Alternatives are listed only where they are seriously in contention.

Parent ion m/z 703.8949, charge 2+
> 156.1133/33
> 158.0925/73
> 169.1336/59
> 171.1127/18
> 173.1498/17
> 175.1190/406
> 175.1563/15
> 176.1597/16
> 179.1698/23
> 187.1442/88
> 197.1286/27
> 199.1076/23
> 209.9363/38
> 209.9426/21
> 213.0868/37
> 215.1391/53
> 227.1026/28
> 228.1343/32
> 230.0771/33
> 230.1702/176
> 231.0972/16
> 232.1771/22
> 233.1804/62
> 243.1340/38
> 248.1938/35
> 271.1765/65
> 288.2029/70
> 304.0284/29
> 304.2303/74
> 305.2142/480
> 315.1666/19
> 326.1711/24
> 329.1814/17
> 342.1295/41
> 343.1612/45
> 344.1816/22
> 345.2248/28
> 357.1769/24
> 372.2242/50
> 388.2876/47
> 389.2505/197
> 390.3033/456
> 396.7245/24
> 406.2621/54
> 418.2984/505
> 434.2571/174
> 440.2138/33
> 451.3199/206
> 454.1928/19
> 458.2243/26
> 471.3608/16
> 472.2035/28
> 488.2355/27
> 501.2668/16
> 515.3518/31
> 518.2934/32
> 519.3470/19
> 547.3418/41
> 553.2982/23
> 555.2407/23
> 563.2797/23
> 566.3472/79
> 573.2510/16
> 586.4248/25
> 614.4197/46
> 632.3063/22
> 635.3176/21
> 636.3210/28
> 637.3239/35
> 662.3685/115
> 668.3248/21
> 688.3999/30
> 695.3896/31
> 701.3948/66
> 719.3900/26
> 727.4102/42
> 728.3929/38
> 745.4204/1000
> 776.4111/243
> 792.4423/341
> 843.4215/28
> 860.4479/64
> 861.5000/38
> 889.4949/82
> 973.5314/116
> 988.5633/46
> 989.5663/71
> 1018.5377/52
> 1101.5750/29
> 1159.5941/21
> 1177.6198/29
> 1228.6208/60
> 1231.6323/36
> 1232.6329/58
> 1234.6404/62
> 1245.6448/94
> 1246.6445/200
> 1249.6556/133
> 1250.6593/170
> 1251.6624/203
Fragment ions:
158.0925: y_1-NH3+
175.1190: y_1+
228.1343: int(GGL)
230.0771: int(DGG)
271.1765: y_2-NH3+
288.2029: y_2+
305.2142: tag ion
326.1711: int(LET-H2O)
343.1612: int(IDGG)
344.1816: int(LET)
357.1769: int(GGLE)
372.2242: y_3-NH3+
389.2505: y_3+
406.2621: a_1+
434.2571: b_1+
501.2668: y_4-NH3+
518.2934: y_4+
519.3470: a_2+
547.3418: b_2+
662.3685: b_3+
688.3999: y_6+
719.3900: b_4+
727.4102: y_7-H2O+
728.3929: y_7-NH3+
745.4204: y_7+
776.4111: b_5+
843.4215: y_8-NH3+
860.4479: y_8+
861.5000: a_6+
889.4949: b_6+
973.5314: y_9+
1018.5377: b_7+
1101.5750: b_8-H2O+
Assignment: [TMTpro]-EIDGGLETIR
Certainty: almost certain
Elemental formula: C54[13C]7H104N14[15N]2O21 | Monoisotopic mass: 1405.7737 Da | Precursor error: +1.1 ppm | Backbone bonds with an ion: 9 of 9 | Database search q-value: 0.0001 | Protein: Electron transfer flavoprotein subunit beta (Etfb, Q68FU3) | Protein positions: 165-174 | Precursor neutral mass: 1405.775 Da | Residues whose order the peaks leave open: none
Apparently also in the isolation window: [TMTpro]-IPVPEDK[TMTpro], charge 2, m/z 703.43; its peaks: y_1+ 451.3199, b_2+ 515.3518, y_2+ 566.3472, b_3+ 614.4197, y_3+ 695.3896, y_4+ 792.4423, y_6+ 988.5633

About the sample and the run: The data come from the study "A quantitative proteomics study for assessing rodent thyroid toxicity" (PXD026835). Taxonomy: Rattus norvegicus. The digesting enzyme was trypsin. Setup: Q Exactive HF, HCD.